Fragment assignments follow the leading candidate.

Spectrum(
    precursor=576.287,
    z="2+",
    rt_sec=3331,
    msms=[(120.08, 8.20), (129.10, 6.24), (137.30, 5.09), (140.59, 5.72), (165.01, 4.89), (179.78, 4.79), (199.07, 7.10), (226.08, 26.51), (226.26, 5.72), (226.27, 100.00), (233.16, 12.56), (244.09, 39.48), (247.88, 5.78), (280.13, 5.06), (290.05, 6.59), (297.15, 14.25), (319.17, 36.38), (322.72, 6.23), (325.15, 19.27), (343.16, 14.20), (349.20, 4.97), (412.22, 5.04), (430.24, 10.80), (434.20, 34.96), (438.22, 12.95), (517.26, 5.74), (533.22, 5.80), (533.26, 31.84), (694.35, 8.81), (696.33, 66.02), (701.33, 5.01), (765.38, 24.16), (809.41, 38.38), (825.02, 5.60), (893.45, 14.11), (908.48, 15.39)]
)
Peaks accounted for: 319.17: y3 +GSR | 434.20: y4 +N[Deamidated] | 533.26: y5 +V | 696.33: y6 +Y | 809.41: y7 +L | 908.48: y8 +V | 244.09: b2 +EN | 343.16: b3 +V | 226.08: b2-H2O | 325.15: b3-H2O
Interpretation: ENVLYVN[Deamidated]GSR (confidence 99%)
Mods: deamidation on N7
Molecular formula: C49H78N14O18
Calculated mass: 1150.5619 Da
Explained intensity: 52%
Cleavages seen: 6 of 9

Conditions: Species in the dataset: Synechocystis sp. PCC 6803 and Chlamydomonas reinhardtii. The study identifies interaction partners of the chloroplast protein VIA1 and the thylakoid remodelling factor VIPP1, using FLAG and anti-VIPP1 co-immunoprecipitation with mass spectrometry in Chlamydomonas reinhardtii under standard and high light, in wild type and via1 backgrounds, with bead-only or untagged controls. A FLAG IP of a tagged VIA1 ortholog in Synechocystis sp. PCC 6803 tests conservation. Recorded for this sample: extract: co-immunoprecipitation eluate, in-gel trypsin digest. The proteins underwent trypsin digestion. These are HCD spectra.